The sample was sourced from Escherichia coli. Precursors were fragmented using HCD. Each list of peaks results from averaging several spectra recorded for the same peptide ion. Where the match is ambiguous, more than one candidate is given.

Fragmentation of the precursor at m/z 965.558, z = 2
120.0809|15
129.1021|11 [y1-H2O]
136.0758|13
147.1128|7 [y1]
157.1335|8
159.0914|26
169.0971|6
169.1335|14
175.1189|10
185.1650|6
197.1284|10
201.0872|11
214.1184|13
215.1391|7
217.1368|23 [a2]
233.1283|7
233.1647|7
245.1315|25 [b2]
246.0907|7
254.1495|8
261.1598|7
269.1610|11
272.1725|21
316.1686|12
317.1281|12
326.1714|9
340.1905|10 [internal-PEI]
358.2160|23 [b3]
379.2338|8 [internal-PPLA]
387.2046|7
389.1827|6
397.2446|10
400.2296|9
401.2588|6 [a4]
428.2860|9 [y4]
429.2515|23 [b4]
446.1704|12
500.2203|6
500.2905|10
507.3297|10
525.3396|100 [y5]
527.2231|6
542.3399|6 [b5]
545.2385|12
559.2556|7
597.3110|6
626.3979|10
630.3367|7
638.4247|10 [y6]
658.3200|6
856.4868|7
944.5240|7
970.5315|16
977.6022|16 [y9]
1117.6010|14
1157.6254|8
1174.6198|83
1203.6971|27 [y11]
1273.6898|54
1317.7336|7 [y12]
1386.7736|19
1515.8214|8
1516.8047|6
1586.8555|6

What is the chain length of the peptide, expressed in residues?
A total of 18 residues.

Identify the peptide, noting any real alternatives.
MILALANPEPEILPPLAK, probability 99%